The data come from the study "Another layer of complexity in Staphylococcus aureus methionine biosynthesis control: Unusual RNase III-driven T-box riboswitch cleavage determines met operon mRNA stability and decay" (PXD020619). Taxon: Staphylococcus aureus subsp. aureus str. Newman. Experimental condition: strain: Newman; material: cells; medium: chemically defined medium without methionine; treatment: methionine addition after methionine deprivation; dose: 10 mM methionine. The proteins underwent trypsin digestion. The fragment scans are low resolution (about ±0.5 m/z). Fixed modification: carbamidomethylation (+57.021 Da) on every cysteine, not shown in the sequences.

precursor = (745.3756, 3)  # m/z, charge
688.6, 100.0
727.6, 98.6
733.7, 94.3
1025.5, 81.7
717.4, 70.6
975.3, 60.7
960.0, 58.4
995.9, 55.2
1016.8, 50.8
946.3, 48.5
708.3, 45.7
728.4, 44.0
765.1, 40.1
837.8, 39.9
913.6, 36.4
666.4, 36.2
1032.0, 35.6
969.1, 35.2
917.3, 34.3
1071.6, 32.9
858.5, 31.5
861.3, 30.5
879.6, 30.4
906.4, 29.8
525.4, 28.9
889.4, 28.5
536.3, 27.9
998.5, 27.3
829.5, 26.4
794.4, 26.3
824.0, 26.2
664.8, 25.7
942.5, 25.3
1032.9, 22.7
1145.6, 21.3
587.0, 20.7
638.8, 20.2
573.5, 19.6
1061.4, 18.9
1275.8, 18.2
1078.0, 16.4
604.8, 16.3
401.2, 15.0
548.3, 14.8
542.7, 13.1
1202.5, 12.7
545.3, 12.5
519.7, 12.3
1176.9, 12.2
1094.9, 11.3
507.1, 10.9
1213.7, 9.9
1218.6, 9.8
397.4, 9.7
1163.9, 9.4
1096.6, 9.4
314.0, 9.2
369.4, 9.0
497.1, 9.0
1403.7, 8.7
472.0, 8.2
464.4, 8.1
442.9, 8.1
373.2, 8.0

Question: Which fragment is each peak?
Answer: 397.4 -> y3, 525.4 -> y4, 688.6 -> y5, 1016.8 -> y8, 1163.9 -> y9, 829.5 -> b7, 942.5 -> b8, 472.0 -> b8^2, 1071.6 -> b9, 536.3 -> b9^2, 1218.6 -> b10, 717.4 -> b12^2, 969.1 -> b16^2, 1025.5 -> b17^2, 573.5 -> y9-H2O^2, 765.1 -> b13-H2O^2

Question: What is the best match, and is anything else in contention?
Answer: HYDNGIELEFNTLYQVLR(+10)
Est. probability: 99%